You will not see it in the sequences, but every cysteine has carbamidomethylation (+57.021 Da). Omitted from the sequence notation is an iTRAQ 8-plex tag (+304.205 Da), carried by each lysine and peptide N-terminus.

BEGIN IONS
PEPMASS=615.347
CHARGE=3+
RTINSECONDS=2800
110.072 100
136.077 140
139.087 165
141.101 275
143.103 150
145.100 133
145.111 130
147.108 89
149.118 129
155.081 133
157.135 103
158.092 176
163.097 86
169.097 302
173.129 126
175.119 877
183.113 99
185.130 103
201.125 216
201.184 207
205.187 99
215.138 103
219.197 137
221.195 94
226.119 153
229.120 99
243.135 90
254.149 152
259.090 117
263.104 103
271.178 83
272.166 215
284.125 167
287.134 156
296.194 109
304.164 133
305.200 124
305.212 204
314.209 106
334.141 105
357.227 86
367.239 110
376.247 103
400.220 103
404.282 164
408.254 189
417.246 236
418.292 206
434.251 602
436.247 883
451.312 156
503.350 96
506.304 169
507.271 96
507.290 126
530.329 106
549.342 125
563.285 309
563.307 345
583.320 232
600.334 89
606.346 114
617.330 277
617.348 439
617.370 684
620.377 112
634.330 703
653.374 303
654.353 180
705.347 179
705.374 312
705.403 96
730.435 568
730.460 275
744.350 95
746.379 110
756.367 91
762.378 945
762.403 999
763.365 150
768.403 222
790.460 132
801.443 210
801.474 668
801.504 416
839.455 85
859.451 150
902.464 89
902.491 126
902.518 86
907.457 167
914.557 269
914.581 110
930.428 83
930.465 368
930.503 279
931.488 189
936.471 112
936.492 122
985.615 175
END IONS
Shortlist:
- EEAAGPALALSLIER (very high, 99%)
Mods: only the fixed ones; Monoisotopic mass: 1843.0358 Da; Taxon: Felis catus
Marked peaks: 175.119 -> y1, 304.164 -> y2, 417.246 -> y3, 530.329 -> y4, 617.370 -> y5, 730.435 -> y6, 801.474 -> y7, 914.557 -> y8, 985.615 -> y9, 434.251 -> b1, 563.307 -> b2, 634.330 -> b3, 705.374 -> b4, 762.403 -> b5, 859.451 -> b6, 930.465 -> b7, 158.092 -> y1-NH3, 287.134 -> y2-NH3, 400.220 -> y3-NH3, 600.334 -> y5-NH3, 606.346 -> a3, 902.491 -> a7, 226.119 -> int AGP, 296.194 -> int LSL-H2O, 314.209 -> int LSL, 305.212 -> whole tag

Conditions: Organism(s): Felis catus. The proteins had been digested by trypsin. The experiment used TripleTOF 5600 as its mass spectrometer.